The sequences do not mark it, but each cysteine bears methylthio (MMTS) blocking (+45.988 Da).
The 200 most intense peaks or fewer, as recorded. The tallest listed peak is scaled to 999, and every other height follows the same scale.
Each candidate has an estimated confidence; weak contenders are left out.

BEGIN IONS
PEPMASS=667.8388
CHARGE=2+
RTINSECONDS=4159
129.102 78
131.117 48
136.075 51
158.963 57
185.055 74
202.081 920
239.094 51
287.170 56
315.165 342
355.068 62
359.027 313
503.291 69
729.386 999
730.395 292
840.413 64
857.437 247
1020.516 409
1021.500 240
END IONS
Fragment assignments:
503.291: y4
729.386: y6
857.437: y7
202.081: b2
315.165: b3
840.413: y7-NH3
185.055: b2-NH3
287.170: a3
136.075: Imm-Y
730.395: y6 iso1
Leading candidate: SNIYQPESLQR
Estimated confidence: 0.99
Also possible: nothing close
Chemical formula: C57H91N17O20; Calculated mass: 1333.6626 Da; Intensity explained: 71%; Cleavages seen: 5 of 10; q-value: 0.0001; Protein match: Arrestin-related trafficking adapter 3 (ALY2, P47029); Organism: Saccharomyces cerevisiae; Order not fixed by the main ion series: S1-N2, P6-E7, S8-R11

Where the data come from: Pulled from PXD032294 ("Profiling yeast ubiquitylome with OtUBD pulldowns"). The origin of the sample is Saccharomyces cerevisiae. The sample: material: whole cell lysate, affinity pulldown eluate; medium: YPD; time: mid-exponential phase. Enzyme used for proteolysis: trypsin. For these measurements the instrument was Q Exactive.